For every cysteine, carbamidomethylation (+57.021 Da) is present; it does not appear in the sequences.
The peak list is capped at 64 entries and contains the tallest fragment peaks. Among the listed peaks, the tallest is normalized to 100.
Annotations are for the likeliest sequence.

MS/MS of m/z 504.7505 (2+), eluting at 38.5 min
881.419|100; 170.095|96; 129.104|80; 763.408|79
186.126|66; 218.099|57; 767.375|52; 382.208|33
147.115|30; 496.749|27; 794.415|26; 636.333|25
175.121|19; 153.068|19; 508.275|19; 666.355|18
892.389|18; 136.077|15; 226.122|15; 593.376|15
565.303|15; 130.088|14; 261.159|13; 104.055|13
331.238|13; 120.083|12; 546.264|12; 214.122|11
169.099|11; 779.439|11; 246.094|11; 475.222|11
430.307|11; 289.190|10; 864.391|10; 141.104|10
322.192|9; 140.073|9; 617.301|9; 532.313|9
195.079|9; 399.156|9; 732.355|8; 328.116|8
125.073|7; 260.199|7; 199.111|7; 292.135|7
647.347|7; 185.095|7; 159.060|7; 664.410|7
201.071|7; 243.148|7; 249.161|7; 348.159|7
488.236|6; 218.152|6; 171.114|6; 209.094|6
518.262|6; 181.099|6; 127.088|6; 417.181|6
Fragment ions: 147.115: y1, 218.152: y2, 289.190: y3, 565.303: y5, 666.355: y6, 763.408: y7, 382.208: y7 2+, 246.094: b2, 129.104: y1-H2O, 130.088: y1-NH3, 218.099: a2, 348.159: int(FEA), 475.222: int(PTFE), 546.264: int(PTFEA), 617.301: int(PTFEAA), 104.055: M immonium, 120.083: F immonium
Match: NMPTFEAAK
Confidence in the match: 0.99
Not ruled out: none close
Calculated monoisotopic mass: 1007.4746 Da; Error: +11.7 ppm; Explained intensity: 35%; Bonds covered: 6 of 8; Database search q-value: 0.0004; Source protein: Tyrosine--tRNA ligase (tyrS, A0A2R8A3N8); Residues: 341-349; Order not fixed by the main ion series: N1-M2, F5-E6
Apparently also in the isolation window: KNMQWFR, charge 2, m/z 505.26; its peaks: 175.121: y1, 243.148: b2, 322.192: y2, 508.275: y3, 636.333: y4, 767.375: y5, 881.419: y6

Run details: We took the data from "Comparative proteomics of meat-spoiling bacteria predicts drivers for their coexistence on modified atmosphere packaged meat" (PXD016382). Experimental condition: material: bacterial cells; medium: meat simulation medium; time: exponential growth phase. The protein sample was treated with trypsin for digestion. The mass spectrometer used was Q Exactive HF-X, with HCD as the fragmentation method.